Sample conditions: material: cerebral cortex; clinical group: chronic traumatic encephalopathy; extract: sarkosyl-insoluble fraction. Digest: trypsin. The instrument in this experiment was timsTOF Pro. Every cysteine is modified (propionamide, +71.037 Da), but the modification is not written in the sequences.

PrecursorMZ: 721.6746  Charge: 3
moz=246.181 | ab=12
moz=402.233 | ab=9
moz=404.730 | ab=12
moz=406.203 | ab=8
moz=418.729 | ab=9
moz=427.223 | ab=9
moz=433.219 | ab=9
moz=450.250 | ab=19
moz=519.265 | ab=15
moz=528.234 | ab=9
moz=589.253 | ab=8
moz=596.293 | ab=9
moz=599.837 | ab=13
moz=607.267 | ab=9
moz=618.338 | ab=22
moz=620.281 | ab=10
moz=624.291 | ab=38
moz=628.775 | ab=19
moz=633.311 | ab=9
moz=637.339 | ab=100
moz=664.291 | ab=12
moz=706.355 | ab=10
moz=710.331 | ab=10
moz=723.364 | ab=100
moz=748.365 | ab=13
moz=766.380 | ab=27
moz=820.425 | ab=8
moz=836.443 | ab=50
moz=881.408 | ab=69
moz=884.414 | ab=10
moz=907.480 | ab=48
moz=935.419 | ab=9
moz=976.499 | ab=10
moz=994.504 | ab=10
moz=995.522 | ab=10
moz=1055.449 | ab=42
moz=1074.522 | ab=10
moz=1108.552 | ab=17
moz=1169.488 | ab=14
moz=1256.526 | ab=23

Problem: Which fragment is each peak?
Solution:
* 246.18 = y2
* 637.34 = y5
* 766.38 = y6
* 881.41 = y7
* 1055.45 = y8
* 528.23 = y8^2
* 1169.49 = y9
* 1256.53 = y10
* 628.78 = y10^2
* 664.29 = y11^2
* 450.25 = b4
* 624.29 = b5
* 723.36 = b6
* 836.44 = b7
* 418.73 = b7^2
* 907.48 = b8
* 994.50 = b9
* 1108.55 = b10
* 748.37 = y6-18
* 433.22 = b4-17
* 607.27 = b5-17
* 976.50 = b9-18

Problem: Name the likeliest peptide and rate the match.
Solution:
  QAHLCVLASNCDEPMYVK | very high